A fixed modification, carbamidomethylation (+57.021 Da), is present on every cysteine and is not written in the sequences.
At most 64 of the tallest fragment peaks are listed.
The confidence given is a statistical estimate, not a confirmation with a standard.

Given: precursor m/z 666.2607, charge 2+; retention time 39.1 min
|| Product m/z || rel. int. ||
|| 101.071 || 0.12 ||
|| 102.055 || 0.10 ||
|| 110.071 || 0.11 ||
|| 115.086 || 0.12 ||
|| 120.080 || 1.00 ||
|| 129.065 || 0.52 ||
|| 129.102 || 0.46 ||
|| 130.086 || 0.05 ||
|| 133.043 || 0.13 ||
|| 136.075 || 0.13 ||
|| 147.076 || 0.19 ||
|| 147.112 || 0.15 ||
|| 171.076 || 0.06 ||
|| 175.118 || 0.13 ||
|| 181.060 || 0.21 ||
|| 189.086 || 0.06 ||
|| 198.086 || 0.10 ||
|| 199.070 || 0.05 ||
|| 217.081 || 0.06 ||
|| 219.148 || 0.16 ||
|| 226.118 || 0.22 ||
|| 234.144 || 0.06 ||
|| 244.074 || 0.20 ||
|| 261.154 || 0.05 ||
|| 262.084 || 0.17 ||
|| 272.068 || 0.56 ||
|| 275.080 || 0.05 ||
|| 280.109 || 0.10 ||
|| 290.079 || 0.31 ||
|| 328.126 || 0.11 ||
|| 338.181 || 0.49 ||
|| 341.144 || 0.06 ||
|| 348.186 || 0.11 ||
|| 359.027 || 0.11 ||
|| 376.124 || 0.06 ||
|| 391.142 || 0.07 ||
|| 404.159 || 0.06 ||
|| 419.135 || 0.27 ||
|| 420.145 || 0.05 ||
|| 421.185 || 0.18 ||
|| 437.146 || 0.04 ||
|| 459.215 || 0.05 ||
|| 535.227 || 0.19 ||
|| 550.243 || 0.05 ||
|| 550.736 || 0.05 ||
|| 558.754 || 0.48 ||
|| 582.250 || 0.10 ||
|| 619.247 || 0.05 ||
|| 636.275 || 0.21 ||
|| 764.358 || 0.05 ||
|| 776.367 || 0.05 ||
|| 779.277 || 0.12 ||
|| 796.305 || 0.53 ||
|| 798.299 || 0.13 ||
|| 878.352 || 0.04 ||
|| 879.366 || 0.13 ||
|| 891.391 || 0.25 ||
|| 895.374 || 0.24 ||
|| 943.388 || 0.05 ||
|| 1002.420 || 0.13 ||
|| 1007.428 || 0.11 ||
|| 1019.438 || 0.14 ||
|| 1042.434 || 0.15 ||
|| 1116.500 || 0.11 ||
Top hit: ECFVCTNCNK [0.99]
Modifications: only the fixed ones | Formula: C52H82N16O19S3 | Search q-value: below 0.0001 | Observed mass: 1330.507 Da
Ions assigned: a1 102.055; imm F 120.080; y1-H2O 129.102; y1-NH3 130.086; imm C(cam) 133.043; y1 147.112; y2 261.154; a2 262.084; b2-H2O 272.068; int. NC 275.080; b2 290.079; y3-NH3 404.159; b3-H2O 419.135; y3 421.185; b3 437.146; y4 535.227; y5-NH3 619.247; y5 636.275; b6-H2O 779.277; y6 796.305; y7-NH3 878.352; y7 895.374; y8 1042.434

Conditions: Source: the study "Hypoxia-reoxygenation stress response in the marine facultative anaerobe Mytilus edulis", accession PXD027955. The biological source of the sample is Mytilus edulis. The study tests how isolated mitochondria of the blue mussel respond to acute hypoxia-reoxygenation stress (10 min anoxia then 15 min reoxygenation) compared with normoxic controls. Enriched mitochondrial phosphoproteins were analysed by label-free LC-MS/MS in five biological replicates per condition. The sample: material: digestive gland mitochondria; extract: phosphoprotein enrichment; treatment: hypoxia-reoxygenation (10 min anoxia, 15 min reoxygenation). The protease used was trypsin. MS used: Q Exactive.